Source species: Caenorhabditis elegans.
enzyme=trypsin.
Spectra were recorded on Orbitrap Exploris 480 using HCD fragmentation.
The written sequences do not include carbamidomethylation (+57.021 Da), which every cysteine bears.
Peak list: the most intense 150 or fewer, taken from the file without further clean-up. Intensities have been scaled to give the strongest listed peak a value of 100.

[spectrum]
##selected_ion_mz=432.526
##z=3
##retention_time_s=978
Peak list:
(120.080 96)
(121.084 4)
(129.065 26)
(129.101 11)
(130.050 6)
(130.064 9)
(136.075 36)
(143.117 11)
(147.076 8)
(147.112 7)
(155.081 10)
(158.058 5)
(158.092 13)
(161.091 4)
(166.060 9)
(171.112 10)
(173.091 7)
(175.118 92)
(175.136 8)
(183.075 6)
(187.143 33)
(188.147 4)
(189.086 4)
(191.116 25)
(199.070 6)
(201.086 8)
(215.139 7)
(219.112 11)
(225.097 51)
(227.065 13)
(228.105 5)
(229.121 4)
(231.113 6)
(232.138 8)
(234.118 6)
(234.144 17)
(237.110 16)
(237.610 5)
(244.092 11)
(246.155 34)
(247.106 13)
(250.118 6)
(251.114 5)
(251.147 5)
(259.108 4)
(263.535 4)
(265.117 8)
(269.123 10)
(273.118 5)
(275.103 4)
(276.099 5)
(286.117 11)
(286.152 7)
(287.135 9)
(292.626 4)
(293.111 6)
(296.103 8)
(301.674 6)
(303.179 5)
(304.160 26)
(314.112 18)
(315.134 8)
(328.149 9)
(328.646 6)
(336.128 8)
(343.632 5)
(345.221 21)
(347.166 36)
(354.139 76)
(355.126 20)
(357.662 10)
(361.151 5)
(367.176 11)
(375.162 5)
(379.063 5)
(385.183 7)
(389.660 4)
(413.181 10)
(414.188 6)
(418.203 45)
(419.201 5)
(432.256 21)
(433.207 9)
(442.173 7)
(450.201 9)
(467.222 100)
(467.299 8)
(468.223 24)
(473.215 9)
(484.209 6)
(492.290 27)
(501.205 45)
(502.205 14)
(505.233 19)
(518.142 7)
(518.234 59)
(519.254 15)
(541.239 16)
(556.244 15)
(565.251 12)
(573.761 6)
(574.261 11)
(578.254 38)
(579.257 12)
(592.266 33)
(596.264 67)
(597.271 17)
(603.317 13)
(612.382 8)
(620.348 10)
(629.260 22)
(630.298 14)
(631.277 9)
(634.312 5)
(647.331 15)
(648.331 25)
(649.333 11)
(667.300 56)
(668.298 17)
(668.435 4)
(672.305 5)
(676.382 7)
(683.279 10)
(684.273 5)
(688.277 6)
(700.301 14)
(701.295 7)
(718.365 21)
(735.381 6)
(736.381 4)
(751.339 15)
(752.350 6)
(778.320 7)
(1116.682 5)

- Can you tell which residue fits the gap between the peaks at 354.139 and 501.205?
  A difference of 147.066 is observed; it matches phenylalanine (F), residue mass 147.068.

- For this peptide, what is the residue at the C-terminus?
  Arginine, written R.

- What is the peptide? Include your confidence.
  SHEFQAEYER, very high

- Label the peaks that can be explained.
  {"120.080": "imm F", "121.084": "imm F iso1", "136.075": "imm Y", "158.092": "y1-NH3", "173.091": "internal AE-CO", "175.118": "y1", "183.075": "internal AE-H2O", "201.086": "internal AE", "225.097": "b2", "265.117": "internal EY-CO", "275.103": "internal EY-H2O", "286.152": "y2-H2O", "287.135": "y2-NH3", "293.111": "internal EY", "304.160": "y2", "315.134": "b5^2+", "336.128": "b3-H2O", "354.139": "b3", "450.201": "y3-NH3", "467.222": "y3", "468.223": "y3 iso1", "473.215": "a4", "501.205": "b4", "502.205": "b4 iso1", "578.254": "y4-H2O", "579.257": "y4-H2O iso1", "596.264": "y4", "597.271": "y4 iso1", "629.260": "b5", "667.300": "y5", "668.298": "y5 iso1", "672.305": "a6", "683.279": "b6-NH3", "700.301": "b6"}